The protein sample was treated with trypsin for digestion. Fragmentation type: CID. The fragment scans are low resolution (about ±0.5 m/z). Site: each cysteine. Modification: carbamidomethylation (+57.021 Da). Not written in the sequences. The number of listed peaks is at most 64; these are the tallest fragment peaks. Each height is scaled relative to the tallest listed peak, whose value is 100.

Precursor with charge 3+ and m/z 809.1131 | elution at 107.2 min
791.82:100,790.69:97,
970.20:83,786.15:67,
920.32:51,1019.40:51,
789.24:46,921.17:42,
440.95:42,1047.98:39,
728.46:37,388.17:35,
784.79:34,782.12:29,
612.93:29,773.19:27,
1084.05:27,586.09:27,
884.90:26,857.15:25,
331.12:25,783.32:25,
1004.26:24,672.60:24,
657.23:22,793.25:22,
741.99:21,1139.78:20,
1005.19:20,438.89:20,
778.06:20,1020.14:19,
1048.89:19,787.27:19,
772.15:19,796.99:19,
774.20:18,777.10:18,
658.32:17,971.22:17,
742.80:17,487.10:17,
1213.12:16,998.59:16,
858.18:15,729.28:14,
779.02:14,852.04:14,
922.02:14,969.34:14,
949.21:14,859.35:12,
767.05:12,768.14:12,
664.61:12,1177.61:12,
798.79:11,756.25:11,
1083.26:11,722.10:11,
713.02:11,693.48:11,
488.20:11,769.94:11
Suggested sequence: LGASTVEAQEGVAIEIAEAVVGALK (prob. 0.99)
Chemical formula: C106H181N27O37; Theoretical neutral mass: 2424.3112 Da; Cleavages seen: 10 of 24; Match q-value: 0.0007; Cleavage: one end was not made by the enzyme; Residues the ladder does not order: L1-T5, E7-E15, I16-A17, A23-L24
Fragment assignments: y10 at 970.20, y8 at 786.15, b19^2+ at 920.32, b21^2+ at 1019.40, b22^2+ at 1047.98, b15^2+ at 728.46, y4 at 388.17, y16^2+ or b16^2+ at 784.79, y6 at 586.09, b18^2+ or y18^2+ at 884.90, y9 or b9 at 857.15, y3 at 331.12, y7 at 657.23, b24^2+ at 1139.78, y8 M+1 at 787.27, y10 M+1 at 971.22, y5 at 487.10, y20^2+ at 998.59, y19^2+ at 949.21, b23^2+ or y22-H2O^2+ at 1083.26